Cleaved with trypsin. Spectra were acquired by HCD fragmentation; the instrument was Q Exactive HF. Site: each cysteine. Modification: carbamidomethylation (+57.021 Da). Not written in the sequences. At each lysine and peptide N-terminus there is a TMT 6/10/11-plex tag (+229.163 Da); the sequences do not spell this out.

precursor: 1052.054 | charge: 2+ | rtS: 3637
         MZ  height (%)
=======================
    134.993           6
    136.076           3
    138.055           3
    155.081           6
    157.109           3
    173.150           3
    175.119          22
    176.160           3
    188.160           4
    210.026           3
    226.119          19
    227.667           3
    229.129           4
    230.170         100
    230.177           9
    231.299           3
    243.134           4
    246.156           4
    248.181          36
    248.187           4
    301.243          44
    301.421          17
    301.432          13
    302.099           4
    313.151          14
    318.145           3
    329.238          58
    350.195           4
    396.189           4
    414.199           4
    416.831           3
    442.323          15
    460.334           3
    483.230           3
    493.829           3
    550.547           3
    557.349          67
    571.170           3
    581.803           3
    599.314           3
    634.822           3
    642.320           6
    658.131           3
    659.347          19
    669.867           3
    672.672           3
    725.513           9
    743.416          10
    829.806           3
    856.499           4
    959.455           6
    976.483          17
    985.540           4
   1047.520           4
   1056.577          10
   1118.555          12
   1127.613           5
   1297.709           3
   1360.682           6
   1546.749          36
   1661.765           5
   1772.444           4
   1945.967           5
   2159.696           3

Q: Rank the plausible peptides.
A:
1) VLDGELEAAPGYPQSTAR (99%)

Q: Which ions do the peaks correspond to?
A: imm(Y) = 136.076, int. PG = 155.081, y1-H2O = 157.109, y1 = 175.119, int. PQ = 226.119, y2-NH3 = 229.129, cleaved tag = 230.170, int. EL = 243.134, y2 = 246.156, a1 = 301.243, int. DGE = 302.099, int. PQS = 313.151, int. PGY = 318.145, b1 = 329.238, int. PQST = 414.199, b2 = 442.323, b3 = 557.349, y6-NH3 = 642.320, y6 = 659.347, b5 = 743.416, b6 = 856.499, y9-NH3 = 959.455, y9 = 976.483, b7 = 985.540, y10 = 1047.520, b8 = 1056.577, y11 = 1118.555, b9 = 1127.613, y13 = 1360.682, y15 = 1546.749, y16 = 1661.765

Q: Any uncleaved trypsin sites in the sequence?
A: Zero.

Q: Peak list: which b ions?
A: b1, b2, b3, b5, b6, b7, b8 and b9.

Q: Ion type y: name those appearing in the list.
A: y1, y2, y6, y9, y10, y11, y13, y15 and y16.